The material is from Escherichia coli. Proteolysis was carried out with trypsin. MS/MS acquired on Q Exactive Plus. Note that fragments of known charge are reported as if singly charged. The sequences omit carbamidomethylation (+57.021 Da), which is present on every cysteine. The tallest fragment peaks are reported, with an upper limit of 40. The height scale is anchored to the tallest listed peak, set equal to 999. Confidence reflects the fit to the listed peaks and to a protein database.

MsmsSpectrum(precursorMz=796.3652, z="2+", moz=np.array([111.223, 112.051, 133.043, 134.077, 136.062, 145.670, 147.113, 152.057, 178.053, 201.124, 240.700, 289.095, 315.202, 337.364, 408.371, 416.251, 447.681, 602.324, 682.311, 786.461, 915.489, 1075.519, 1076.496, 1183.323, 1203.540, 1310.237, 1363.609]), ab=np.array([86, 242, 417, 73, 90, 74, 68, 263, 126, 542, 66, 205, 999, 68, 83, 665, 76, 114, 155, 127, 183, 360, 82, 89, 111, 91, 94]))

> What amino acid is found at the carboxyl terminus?
Lysine, i.e. K.

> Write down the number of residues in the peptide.
Residue count: 13.

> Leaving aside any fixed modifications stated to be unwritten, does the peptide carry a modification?
None to report.

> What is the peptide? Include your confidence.
DICQCEALWTPAK - 99%

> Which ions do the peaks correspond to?
133.043 = imm C(cam); 147.113 = y1; 201.124 = a2; 289.095 = CQ internal; 315.202 = y3; 416.251 = y4; 602.324 = y5; 682.311 = y11 2+; 786.461 = y7; 915.489 = y8; 1075.519 = y9; 1363.609 = y11

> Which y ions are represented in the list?
y1, y3, y4, y5, y7, y8, y9 and y11.

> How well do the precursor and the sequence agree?
The computed m/z is 796.3658; the error is therefore -0.8 ppm.

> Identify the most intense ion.
You are looking at y3 at m/z 315.202, which corresponds to the last 3 residues (PAK), charge 1+.

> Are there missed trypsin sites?
No missed cleavages.